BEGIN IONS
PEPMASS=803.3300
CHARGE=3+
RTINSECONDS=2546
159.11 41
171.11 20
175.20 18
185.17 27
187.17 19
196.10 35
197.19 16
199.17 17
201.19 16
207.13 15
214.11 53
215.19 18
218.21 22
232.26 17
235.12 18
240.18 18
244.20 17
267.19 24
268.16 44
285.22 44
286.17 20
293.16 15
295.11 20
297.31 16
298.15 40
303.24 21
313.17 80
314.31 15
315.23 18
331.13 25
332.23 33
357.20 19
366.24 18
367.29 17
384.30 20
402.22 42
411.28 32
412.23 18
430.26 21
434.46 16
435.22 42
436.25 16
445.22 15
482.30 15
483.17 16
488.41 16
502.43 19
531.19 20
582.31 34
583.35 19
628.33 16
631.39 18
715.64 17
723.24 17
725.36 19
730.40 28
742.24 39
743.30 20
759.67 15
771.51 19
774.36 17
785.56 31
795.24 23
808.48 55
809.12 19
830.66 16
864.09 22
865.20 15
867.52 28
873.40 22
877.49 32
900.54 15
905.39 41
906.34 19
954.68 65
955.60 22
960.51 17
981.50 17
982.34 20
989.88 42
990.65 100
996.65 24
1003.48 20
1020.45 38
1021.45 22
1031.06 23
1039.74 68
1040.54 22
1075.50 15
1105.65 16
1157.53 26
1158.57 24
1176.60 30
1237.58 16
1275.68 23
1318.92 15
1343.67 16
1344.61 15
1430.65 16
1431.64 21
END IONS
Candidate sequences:
- GSSVVAYEGQSWHDYC(cam)FHC(triox)K (90%)
Modifications: carbamidomethylation on C16 and trioxidation on C19
Calculated monoisotopic mass: 2406.9634 Da
Cleavages seen: 14 of 19
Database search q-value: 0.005
Order not shown by the fragments: G1-S3, Y7-E8, G9-Q10, C19-K20
Assignments: {"159.11": "Imm-W", "214.11": "b3-H2O", "218.21": "y3++", "232.26": "b3", "298.15": "y2", "303.24": "a4", "313.17": "b4-H2O", "331.13": "b4", "430.26": "b5", "435.22": "y3", "436.25": "y3 13C", "582.31": "y4", "742.24": "y5", "743.30": "y5 13C", "808.48": "y12++", "905.39": "y6", "906.34": "y6 13C", "954.68": "y14++", "960.51": "b10-H2O", "989.88": "y15++", "1020.45": "y7", "1021.45": "y7 13C", "1039.74": "y16++", "1157.53": "y8", "1158.57": "y8 13C", "1343.67": "y9", "1344.61": "y9 13C", "1430.65": "y10"}

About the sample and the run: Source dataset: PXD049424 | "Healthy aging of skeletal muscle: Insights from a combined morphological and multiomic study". Species of origin: Homo sapiens. Experimental condition: material: skeletal muscle biopsy; clinical group: healthy (no neuromuscular disorder); extract: whole tissue protein lysate, tryptic digest. Proteolysis: trypsin. How were the spectra acquired? On Orbitrap Fusion Lumos, using HCD. Fragment tolerance: 0.5 m/z.